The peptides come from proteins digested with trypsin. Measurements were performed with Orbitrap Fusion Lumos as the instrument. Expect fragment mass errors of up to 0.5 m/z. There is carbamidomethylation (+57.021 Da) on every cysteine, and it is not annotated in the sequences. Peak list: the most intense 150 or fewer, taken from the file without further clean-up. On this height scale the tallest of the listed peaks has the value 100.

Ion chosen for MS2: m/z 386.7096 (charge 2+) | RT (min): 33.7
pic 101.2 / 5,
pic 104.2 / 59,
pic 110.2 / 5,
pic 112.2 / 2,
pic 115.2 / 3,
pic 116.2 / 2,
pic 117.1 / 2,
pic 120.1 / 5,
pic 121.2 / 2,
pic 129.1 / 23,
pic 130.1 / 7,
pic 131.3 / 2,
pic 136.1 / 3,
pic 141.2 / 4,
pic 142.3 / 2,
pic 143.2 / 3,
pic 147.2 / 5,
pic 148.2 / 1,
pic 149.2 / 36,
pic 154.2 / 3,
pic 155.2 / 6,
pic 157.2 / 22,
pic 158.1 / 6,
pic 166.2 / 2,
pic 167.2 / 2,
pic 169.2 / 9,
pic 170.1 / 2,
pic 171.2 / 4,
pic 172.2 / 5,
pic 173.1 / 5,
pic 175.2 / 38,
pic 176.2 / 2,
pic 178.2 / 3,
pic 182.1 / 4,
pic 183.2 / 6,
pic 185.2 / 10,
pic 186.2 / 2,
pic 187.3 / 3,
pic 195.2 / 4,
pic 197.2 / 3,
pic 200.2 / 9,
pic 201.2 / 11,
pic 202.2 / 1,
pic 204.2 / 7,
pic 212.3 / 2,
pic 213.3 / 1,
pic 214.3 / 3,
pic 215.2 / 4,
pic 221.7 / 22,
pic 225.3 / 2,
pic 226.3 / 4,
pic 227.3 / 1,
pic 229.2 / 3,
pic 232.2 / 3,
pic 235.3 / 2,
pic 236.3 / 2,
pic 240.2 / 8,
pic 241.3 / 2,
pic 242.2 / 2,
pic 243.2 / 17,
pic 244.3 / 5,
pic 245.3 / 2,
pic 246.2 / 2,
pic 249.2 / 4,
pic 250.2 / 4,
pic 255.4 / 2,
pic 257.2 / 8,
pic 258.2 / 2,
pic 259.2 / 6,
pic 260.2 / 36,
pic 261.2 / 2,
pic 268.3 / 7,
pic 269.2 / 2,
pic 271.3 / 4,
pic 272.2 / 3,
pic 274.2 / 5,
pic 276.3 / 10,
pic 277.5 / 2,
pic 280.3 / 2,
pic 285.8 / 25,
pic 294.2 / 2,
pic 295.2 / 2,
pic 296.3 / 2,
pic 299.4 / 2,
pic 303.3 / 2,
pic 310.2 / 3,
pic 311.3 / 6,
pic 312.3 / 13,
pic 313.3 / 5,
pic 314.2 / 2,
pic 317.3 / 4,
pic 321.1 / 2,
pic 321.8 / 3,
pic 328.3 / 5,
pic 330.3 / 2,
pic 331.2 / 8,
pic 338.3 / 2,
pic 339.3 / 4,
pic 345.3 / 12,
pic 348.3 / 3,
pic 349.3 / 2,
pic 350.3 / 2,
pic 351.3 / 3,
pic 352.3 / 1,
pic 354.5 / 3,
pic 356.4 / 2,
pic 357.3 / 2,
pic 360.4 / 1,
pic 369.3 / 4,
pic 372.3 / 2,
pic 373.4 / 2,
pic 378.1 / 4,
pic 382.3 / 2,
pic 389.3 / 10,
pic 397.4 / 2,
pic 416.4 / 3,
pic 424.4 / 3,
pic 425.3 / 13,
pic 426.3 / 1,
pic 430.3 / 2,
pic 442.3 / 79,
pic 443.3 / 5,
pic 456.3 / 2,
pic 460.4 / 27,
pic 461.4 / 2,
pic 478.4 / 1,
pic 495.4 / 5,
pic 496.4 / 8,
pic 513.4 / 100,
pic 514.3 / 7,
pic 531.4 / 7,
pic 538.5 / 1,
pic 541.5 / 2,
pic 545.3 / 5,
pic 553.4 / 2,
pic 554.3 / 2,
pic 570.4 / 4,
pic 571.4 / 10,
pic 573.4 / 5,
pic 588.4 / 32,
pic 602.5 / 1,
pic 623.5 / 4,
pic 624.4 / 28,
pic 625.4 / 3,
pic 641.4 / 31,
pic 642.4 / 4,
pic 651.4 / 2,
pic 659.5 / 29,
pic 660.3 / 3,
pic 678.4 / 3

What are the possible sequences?
MQAPAVR, 0.99

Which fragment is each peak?
y1-H2O+ (157.2) | y1+ (175.2) | y4++ (221.7) | a2+ (232.2) | b2-NH3+ (243.2) | b2+ (260.2) | y2+ (274.2) | b3+ (331.2) | y3+ (345.3) | y4-NH3+ (425.3) | y4-NH3+ isotope (426.3) | y4+ (442.3) | y4+ isotope (443.3) | y5+ (513.4) | y5+ isotope (514.3) | y6-NH3+ (624.4) | y6-NH3+ isotope (625.4) | y6+ (641.4) | y6+ isotope (642.4)